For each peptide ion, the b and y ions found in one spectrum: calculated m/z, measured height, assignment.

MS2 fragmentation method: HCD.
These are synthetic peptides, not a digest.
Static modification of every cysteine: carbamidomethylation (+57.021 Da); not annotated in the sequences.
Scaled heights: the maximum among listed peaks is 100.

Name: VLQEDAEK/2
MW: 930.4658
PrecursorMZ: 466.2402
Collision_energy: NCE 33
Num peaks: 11
147.113 15 y(1)
213.160 26 b(2)
276.155 11 y(2)
341.218 3 b(3)
347.193 23 y(3)
360.164 4 y(6)++
416.706 8 y(7)++
462.219 27 y(4)
591.262 44 y(5)
719.321 100 y(6)
832.405 55 y(7)

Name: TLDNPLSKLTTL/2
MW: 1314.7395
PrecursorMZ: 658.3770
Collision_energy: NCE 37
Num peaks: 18
132.102 34 y(1)
215.139 100 b(2)
233.150 77 y(2)
330.166 48 b(3)
334.197 4 y(3)
436.776 13 y(8)++
444.209 18 b(4)
541.262 8 b(5)
575.376 23 y(5)
654.346 11 b(6)
662.408 39 y(6)
775.492 11 y(7)
869.473 17 b(8)
872.545 49 y(8)
982.557 19 b(9)
986.588 5 y(9)
1083.604 6 b(10)
1101.615 8 y(10)

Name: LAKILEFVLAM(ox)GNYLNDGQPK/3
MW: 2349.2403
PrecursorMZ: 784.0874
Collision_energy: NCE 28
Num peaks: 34
147.113 12 y(1)
185.128 6 b(2)
244.166 77 y(2)
313.223 9 b(3)
372.224 7 y(3)
408.255 9 b(7)++
426.307 19 b(4)
429.246 24 y(4)
457.789 20 b(8)++
514.331 8 b(9)++
539.392 23 b(5)
544.273 21 y(5)
549.850 5 b(10)++
626.785 16 y(11)++
658.315 63 y(6)
662.304 16 y(12)++
668.434 16 b(6)
708.900 5 b(13)++
718.846 12 y(13)++
771.400 90 y(7)
790.431 12 b(14)++
815.503 47 b(7)
914.571 99 b(8)
934.463 48 y(8)
1019.519 6 y(18)++
1027.655 40 b(9)
1048.506 29 y(9)
1083.567 7 y(19)++
1098.692 35 b(10)
1105.527 100 y(10)
1245.728 5 b(11)
1252.563 35 y(11)
1323.600 24 y(12)
1436.684 10 y(13)

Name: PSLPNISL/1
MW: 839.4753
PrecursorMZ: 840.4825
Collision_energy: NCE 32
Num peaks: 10
132.102 3 y(1)
185.092 34 b(2)
219.134 11 y(2)
298.176 29 b(3)
332.218 10 y(3)
446.261 7 y(4)
509.272 39 b(5)
543.314 100 y(5)
622.356 23 b(6)
656.398 8 y(6)

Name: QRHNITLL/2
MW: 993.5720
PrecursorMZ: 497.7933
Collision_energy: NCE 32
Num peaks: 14
132.102 16 y(1)
245.186 42 y(2)
268.638 86 b(4)++
285.167 14 b(2)
325.180 84 b(5)++
346.234 5 y(3)
375.704 100 b(6)++
422.226 21 b(3)
432.246 30 b(7)++
536.269 67 b(4)
649.353 49 b(5)
750.401 63 b(6)
863.485 16 b(7)
866.521 5 y(7)

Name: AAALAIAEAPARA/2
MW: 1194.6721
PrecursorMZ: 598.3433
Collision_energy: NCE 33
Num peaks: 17
143.081 27 b(2)
214.119 96 b(3)
246.156 2 y(2)
317.193 1 y(3)
327.203 62 b(4)
398.240 64 b(5)
399.727 1 y(8)++
414.246 40 y(4)
485.283 52 y(5)
511.324 9 b(6)
582.361 2 b(7)
614.326 49 y(6)
685.363 100 y(7)
798.447 71 y(8)
869.484 60 y(9)
982.568 8 y(10)
1053.605 4 y(11)

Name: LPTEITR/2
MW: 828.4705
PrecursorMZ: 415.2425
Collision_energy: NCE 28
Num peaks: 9
175.119 2 y(1)
211.144 5 b(2)
276.167 2 y(2)
358.701 100 y(6)++
389.251 7 y(3)
441.234 1 b(4)
518.293 15 y(4)
619.341 41 y(5)
716.394 25 y(6)

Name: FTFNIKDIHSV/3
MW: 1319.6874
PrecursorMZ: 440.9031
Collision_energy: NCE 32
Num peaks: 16
118.086 22 y(1)
205.118 77 y(2)
228.134 15 y(4)++
249.123 95 b(2)
342.177 88 y(3)
349.695 5 y(6)++
406.237 10 y(7)++
455.261 47 y(4)
463.259 38 y(8)++
536.793 55 y(9)++
570.288 48 y(5)
587.317 45 y(10)++
698.383 100 y(6)
811.467 45 y(7)
866.441 7 b(7)
925.510 55 y(8)